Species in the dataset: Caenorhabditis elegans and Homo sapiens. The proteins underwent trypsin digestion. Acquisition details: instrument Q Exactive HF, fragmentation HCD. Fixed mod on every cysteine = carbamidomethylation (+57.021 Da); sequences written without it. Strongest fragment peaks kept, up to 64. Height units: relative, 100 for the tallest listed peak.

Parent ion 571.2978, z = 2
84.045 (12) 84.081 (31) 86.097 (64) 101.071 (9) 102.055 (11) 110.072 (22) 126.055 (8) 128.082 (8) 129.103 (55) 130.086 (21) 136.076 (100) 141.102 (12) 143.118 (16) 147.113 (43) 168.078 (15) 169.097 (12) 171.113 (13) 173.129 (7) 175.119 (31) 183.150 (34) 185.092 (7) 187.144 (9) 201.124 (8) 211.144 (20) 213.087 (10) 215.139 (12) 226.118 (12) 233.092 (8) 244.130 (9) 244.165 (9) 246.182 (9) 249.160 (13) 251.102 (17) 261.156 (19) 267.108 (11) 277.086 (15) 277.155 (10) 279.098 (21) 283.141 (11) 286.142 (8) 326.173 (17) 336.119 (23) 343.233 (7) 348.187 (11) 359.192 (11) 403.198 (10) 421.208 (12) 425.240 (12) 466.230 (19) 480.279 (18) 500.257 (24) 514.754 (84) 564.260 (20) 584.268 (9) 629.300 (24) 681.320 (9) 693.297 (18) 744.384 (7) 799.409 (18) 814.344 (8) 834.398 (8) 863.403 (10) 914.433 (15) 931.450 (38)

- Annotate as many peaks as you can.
  84.081 -> immonium K-NH3, 86.097 -> immonium L/I, 129.103 -> y1-H2O, 130.086 -> y1-NH3, 147.113 -> y1, 183.150 -> a2, 211.144 -> b2, 244.130 -> y2-NH3, 261.156 -> y2, 283.141 -> internal PAN, 348.187 -> y3, 466.230 -> y9(2+), 514.754 -> y10(2+), 584.268 -> internal PANSVD, 834.398 -> y8, 931.450 -> y9

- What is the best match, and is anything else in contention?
  IPPANSVDSNK
Certainty: very strong

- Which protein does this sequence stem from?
  DUF19 domain-containing protein (CELE_F54F7.3, Q20790, Caenorhabditis elegans), residues 29 to 39.

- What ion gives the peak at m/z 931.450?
  What appears at m/z 931.450 is y9, namely the last 9 residues (PANSVDSNK), charge 1+.

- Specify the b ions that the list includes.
  b2.

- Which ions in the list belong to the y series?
  y1, y2, y3, y8, y9 and y10.